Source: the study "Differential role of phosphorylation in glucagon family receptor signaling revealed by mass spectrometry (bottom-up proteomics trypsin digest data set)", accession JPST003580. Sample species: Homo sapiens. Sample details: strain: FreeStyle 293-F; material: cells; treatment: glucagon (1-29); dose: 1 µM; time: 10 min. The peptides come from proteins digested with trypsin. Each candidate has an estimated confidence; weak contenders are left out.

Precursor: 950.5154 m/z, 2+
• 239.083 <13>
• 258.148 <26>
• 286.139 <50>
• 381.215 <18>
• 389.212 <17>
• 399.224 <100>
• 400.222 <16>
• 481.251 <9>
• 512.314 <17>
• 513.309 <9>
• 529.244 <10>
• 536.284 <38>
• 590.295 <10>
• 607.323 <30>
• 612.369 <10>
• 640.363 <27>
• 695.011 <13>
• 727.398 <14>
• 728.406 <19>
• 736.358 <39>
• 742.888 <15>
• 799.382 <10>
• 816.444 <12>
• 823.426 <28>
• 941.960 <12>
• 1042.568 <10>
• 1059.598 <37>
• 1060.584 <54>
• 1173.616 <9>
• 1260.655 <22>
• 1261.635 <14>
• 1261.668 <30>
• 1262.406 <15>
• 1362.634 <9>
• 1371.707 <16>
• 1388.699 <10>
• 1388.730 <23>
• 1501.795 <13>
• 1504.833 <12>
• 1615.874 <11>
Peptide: [+57.0215]-DIILQSNPLLEAFGNAK (0.65); or D[+57.0215]IILQSNPLLEAFGNAK (0.05)
The site of the modification is ambiguous.
Peak identities, assuming the first:
ion	m/z
y4	389.21
y5	536.28
y6	607.32
y7	736.36
y10	1059.60
y11	1173.62
y12	1260.66
y13	1388.73
y14	1501.80
b2	286.14
b3	399.22
b4	512.31
b5	640.36
b6	727.40
y6-NH3	590.30
y10-NH3	1042.57
y13-NH3	1371.71
y14-NH3 2+	742.89
b3-H2O	381.22
b7-H2O	823.43
a2	258.15
a5	612.37
y12 iso1	1261.67